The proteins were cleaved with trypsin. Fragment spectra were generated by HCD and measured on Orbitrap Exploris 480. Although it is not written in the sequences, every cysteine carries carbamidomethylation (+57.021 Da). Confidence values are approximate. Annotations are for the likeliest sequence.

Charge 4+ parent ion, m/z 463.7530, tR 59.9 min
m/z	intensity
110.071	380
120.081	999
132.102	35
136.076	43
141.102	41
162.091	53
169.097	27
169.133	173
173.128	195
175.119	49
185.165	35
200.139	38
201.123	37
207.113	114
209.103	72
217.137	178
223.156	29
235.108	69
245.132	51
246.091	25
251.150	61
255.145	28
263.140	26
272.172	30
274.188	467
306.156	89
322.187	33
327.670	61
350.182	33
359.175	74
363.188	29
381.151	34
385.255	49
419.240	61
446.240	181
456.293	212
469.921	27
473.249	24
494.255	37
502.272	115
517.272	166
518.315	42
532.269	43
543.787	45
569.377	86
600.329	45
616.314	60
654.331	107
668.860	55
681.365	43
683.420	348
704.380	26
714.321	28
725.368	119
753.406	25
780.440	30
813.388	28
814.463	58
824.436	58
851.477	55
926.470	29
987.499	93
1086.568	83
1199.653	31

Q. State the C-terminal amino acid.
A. Arginine, written R.

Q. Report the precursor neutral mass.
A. The expression (m/z − 1.00728) × 4 evaluates to 1850.983 Da.

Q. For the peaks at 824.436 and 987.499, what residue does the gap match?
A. For a gap of 163.063, the match is tyrosine (Y), with residue mass 163.063.

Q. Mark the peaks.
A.
175.119 → y1
274.188 → y2
446.240 → y4
517.272 → y5
654.331 → y6
327.670 → y6 2+
725.368 → y7
363.188 → y7 2+
824.436 → y8
987.499 → y9
494.255 → y9 2+
1086.568 → y10
543.787 → y10 2+
1199.653 → y11
600.329 → y11 2+
668.860 → y12 2+
704.380 → y13 2+
469.921 → y13 3+
502.272 → y14 3+
235.108 → b2
207.113 → a2
141.102 → int PA-CO
169.097 → int PA
173.128 → int SI-CO
201.123 → int SI
209.103 → int AH
223.156 → int HL-CO
251.150 → int HL
263.140 → int VY
306.156 → int PAH
322.187 → int AHL
381.151 → int HAGD
419.240 → int IPAH
110.071 → imm H
120.081 → imm F
136.076 → imm Y

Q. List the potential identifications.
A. FSIPAHLVYVAHAGDVR
Probability: 99%
Probable co-eluting peptide: LMNIALPR, 2+, precursor 464.28. Ions: b2 245.132, y2 272.172, b3 359.175, y3 385.255, y4 456.293, y5 569.377, y6 683.420, y7 814.463